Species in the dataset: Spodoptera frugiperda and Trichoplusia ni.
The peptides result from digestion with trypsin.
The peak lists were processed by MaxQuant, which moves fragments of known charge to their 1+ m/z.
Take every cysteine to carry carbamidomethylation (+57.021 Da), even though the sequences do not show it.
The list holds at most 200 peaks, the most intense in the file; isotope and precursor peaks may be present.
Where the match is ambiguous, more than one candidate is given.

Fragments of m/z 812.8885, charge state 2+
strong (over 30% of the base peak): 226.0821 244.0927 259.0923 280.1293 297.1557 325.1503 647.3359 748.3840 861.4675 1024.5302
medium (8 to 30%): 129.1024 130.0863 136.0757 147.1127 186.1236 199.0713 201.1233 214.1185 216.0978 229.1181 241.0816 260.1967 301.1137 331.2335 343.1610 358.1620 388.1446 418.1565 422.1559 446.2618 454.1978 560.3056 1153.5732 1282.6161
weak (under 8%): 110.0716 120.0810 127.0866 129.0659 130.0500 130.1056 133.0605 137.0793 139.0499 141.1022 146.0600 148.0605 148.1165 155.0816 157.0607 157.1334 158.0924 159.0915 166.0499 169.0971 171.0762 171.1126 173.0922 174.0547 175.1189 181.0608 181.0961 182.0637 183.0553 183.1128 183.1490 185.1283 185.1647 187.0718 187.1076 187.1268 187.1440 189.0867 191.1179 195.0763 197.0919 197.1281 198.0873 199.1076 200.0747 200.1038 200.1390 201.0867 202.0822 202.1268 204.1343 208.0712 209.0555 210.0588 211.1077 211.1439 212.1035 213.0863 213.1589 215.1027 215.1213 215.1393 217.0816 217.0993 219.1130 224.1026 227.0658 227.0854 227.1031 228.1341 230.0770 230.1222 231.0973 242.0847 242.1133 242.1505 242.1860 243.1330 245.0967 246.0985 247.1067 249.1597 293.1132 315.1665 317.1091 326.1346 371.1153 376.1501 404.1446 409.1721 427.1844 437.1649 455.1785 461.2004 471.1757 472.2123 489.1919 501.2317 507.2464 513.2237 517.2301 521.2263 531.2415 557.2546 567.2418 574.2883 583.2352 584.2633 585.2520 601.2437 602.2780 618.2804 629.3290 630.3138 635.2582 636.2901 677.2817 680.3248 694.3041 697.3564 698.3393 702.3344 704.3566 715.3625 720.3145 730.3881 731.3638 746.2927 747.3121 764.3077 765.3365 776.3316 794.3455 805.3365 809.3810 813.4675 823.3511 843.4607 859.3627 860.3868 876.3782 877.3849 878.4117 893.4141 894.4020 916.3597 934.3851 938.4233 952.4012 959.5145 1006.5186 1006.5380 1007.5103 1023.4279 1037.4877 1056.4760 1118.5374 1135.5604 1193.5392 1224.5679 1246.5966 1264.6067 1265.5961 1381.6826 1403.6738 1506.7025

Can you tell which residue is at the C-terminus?
K (lysine).

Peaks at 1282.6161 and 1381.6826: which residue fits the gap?
Delta = 99.0665; match: valine (V) (residue mass 99.0684).

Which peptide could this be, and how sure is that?
1. ENVEEYLTSNDALK (99%)

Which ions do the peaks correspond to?
b2 at 244.0927 | b2-H2O at 226.0821 | y7 at 748.3840 | y8 at 861.4675 | b3-H2O at 325.1503 | y9 at 1024.5302 | y6 at 647.3359 | internal EE at 259.0923 | internal NV-CO at 186.1236 | internal VE at 229.1181 | b3 at 343.1610 | y10 at 1153.5732 | y3 at 331.2335 | y1 at 147.1127 | y11 at 1282.6161 | imm. Y at 136.0757 | y2 at 260.1967 | y5 at 560.3056 | internal VEE at 358.1620 | internal EE-H2O at 241.0816 | y4 at 446.2618 | internal NV at 214.1185 | a2 at 216.0978 | y1-H2O at 129.1024 | b4-H2O at 454.1978 | internal VE-CO at 201.1233 | internal TSND at 418.1565 | internal SNDA at 388.1446 | internal EEY at 422.1559 | y1-NH3 at 130.0863 | internal NDA at 301.1137 | b2-NH3 at 227.0658 | y10-H2O at 1135.5604 | internal SND at 317.1091 | b2 iso1 at 245.0967 | internal EEY-H2O at 404.1446 | internal EY at 293.1132 | b3-NH3 at 326.1346 | b5-H2O at 583.2352 | b4-NH3 at 455.1785 | b2-H2O iso1 at 227.0854 | internal LT at 215.1393 | a3 at 315.1665 | internal ND at 230.0770 | y12 at 1381.6826 | y8-H2O at 843.4607 | y11-H2O at 1264.6067 | internal EE-CO at 231.0973 | b5 at 601.2437 | internal VEEY at 521.2263 | y7-NH3 at 731.3638 | internal SN at 202.0822 | y9-NH3 at 1007.5103 | internal TS at 189.0867 | y2-H2O at 242.1860 | internal VE iso1 at 230.1222 | internal TS-H2O at 171.0762 | internal NV-CO iso1 at 187.1268 | internal EYLT at 507.2464 | y6-NH3 at 630.3138 | b6-H2O at 746.2927 | internal DA at 187.0718 | y6-H2O at 629.3290 | internal LT-H2O at 197.1281 | internal AL at 185.1283 | b6 at 764.3077 | internal AL-CO at 157.1334 | internal EE-H2O iso1 at 242.0847 | y9-H2O at 1006.5186 | imm. Y iso1 at 137.0793 | internal LT-CO at 187.1440 | y1 iso1 at 148.1165 | a2 iso1 at 217.0993 | internal VE-CO iso1 at 202.1268 | internal NV iso1 at 215.1213 | y1-H2O iso1 at 130.1056 | internal VE-H2O at 211.1077 | b2 iso2 at 246.0985